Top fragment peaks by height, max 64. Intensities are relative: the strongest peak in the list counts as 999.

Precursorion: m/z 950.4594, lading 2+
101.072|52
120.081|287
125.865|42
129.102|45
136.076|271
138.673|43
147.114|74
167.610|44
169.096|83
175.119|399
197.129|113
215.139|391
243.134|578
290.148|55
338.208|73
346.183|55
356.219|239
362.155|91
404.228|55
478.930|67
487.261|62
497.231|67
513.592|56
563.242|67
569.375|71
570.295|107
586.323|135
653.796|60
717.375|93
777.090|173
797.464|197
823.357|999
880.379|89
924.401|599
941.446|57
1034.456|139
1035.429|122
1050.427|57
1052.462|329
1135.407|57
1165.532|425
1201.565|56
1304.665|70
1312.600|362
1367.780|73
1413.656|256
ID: EIIMTFLQTPYSGEDR (99%)
Modified residues: none
Formula: C84H130N20O28S
Monoisotopic mass: 1898.9084 Da
Precursor mass error: -2.2 ppm
Matched intensity: 76%
Backbone bonds with an ion: 11 of 15
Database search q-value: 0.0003
Source protein: Ribose 5-phosphate isomerase, putative (Tb11.01.0700, Q384D1)
Organism: Trypanosoma brucei
Observed mass: 1898.904 Da
Residues the ladder does not order: E1-I2, P10-Y11, S12-E14
Annotation:
- y1, 175.119
- y2, 290.148
- y5, 563.242
- y7, 823.357
- y8, 924.401
- y9, 1052.462
- y10, 1165.532
- y11, 1312.600
- y12, 1413.656
- b2, 243.134
- b3, 356.219
- b4, 487.261
- y9-H2O, 1034.456
- y9-NH3, 1035.429
- b3-H2O, 338.208
- b5-H2O, 570.295
- b6-H2O, 717.375
- a2, 215.139
- precursor-H2O^2+, 941.446
- imm. Q, 101.072
- imm. F, 120.081
- imm. Y, 136.076

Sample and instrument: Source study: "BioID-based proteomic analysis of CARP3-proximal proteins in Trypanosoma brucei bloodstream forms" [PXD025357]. Sample: Trypanosoma brucei. Recorded for this sample: material: cells; time: bloodstream form. Digestion of the proteins employed trypsin. Spectra from Q Exactive. Where isotope peaks gave a fragment's charge, it was converted to its singly charged m/z.